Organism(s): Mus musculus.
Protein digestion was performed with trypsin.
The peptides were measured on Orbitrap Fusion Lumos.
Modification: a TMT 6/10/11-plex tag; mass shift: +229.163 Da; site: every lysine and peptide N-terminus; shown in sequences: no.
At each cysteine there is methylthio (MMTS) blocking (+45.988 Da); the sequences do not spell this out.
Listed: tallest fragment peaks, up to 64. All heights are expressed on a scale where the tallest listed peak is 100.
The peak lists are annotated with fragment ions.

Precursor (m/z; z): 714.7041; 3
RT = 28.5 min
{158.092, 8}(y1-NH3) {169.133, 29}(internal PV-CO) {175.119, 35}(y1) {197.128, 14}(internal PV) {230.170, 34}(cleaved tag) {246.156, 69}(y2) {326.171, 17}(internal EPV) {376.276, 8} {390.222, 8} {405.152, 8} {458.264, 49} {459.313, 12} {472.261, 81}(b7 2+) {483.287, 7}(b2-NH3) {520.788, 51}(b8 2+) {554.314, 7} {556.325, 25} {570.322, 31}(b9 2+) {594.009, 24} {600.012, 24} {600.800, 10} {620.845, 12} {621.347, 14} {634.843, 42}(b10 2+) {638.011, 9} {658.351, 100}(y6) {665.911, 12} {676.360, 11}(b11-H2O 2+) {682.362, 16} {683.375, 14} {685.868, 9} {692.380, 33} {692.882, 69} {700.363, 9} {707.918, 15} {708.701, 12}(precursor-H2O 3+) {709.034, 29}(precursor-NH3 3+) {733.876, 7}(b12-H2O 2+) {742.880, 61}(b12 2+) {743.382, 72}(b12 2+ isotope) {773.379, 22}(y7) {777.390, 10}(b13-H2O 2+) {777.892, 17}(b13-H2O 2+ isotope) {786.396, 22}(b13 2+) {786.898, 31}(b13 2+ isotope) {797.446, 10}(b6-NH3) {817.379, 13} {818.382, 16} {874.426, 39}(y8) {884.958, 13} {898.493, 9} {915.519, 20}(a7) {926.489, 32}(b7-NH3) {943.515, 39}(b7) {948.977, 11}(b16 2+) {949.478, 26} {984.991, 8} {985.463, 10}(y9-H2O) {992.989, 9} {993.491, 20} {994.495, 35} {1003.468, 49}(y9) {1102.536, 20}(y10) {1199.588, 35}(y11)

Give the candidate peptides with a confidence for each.
NRVGTGEPVETDSPVEAR 0.99